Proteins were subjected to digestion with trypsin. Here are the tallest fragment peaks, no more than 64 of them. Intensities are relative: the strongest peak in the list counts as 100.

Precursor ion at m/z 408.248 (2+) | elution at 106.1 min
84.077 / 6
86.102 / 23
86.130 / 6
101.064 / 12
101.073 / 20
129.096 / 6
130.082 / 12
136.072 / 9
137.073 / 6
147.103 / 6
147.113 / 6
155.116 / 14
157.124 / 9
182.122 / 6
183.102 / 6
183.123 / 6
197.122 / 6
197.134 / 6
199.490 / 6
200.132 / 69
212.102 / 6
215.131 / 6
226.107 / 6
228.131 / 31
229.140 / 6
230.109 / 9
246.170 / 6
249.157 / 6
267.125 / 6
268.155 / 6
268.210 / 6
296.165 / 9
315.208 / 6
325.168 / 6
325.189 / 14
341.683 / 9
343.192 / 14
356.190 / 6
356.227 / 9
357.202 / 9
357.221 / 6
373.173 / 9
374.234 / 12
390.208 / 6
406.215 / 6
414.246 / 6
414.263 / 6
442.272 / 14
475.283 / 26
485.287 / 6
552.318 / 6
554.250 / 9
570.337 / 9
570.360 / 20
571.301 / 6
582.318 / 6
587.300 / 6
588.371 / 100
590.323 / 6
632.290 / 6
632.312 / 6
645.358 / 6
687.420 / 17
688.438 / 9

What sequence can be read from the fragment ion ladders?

Neutral mass 814.481 Da (precursor m/z 408.248, 2+).

y ladder (C-terminus first), start = water + proton (19.018):
y1 147.113: +128.095 = K
y3 374.234: +227.121 = possibly A + R, or L/I + N, or Q + V
y4 475.283: +101.049 = T
y5 588.371: +113.088 = L/I
y6 687.420: +99.049 = V
Difference between MH+ and the last y ion: 128.07 = A with the terminal +57.02

b series, read from the N-terminus, beginning at a proton (1.007):
b2 228.131: +227.124 = possibly A + R, or L/I + N, or Q + V
b4 442.272: +214.141 = possibly L/I + T
b5 570.337: +128.065 = Q
Taking water and the last b ion from MH+ leaves 227.14 = possibly A + R, or L/I + N, or Q + V

The complement of y 147.113 lies 99.05 from b 570.337: V

For the matched peptide, [Carbamidomethyl]-AVLTQVK, the calculated mass is 814.491 Da. Telling L from I takes more than these masses.

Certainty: 0.85
Marked peaks: 101.07 = a1, 130.08 = y1-NH3, 147.11 = y1, 200.13 = a2, 212.10 = internal TQ-H2O, 228.13 = b2, 229.14 = y4-H2O^2, 230.11 = internal TQ, 325.19 = internal LTQ-H2O, 343.19 = internal LTQ, 356.23 = y3-H2O, 357.22 = y3-NH3, 374.23 = y3, 414.26 = a4, 442.27 = b4, 475.28 = y4, 552.32 = b5-H2O, 570.34 = b5, 570.36 = y5-H2O, 588.37 = y5, 687.42 = y6